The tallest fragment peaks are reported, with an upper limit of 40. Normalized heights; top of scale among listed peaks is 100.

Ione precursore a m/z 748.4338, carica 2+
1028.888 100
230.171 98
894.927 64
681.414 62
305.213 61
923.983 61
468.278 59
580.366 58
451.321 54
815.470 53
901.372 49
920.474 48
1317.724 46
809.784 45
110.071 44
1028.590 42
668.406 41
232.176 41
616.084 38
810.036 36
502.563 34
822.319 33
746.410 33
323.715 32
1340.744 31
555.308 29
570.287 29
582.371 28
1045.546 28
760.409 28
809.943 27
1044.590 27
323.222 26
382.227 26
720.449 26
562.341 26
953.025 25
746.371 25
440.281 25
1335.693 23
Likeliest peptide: [TMTpro]-YSIFTEK[TMTpro]
Certainty: near certain, 99%
Modified residues: a TMTpro tag on the N-terminus and a TMTpro tag on K7
Elemental formula: C58[13C]14H112N10[15N]4O19
Mass error: -3.3 ppm
Backbone bonds with an ion: 6 of 6
Organism: Homo sapiens
Precursor neutral mass: 1494.853 Da
Order taken from the database: none
Annotation:
1028.888 100 "unknown"
230.171 98 "unknown"
894.927 64 "unknown"
681.414 62 "y3"
305.213 61 "whole tag"
923.983 61 "unknown"
468.278 59 "b1"
580.366 58 "y2"
451.321 54 "y1"
815.470 53 "b4"
901.372 49 "unknown"
920.474 48 "unknown"
1317.724 46 "unknown"
809.784 45 "unknown"
110.071 44 "unknown"
1028.590 42 "y6"
668.406 41 "b3"
232.176 41 "unknown"
616.084 38 "unknown"
810.036 36 "unknown"
502.563 34 "unknown"
822.319 33 "unknown"
746.410 33 "unknown"
323.715 32 "unknown"
1340.744 31 "unknown"
555.308 29 "b2"
570.287 29 "unknown"
582.371 28 "unknown"
1045.546 28 "b6"
760.409 28 "unknown"
809.943 27 "unknown"
1044.590 27 "unknown"
323.222 26 "unknown"
382.227 26 "unknown"
720.449 26 "unknown"
562.341 26 "y2-H2O"
953.025 25 "unknown"
746.371 25 "unknown"
440.281 25 "a1"
1335.693 23 "unknown"

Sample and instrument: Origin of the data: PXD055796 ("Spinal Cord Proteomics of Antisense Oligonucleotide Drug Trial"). Sample source (organism): Homo sapiens. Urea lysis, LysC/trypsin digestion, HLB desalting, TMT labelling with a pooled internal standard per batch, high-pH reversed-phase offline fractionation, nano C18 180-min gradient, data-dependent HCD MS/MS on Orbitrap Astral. Conditions of this sample: run type: fraction series; material: spinal cord tissue; extract: high-pH reversed-phase peptide fraction; fraction: 23. Proteins were subjected to digestion with trypsin. These are HCD spectra acquired on Orbitrap Astral.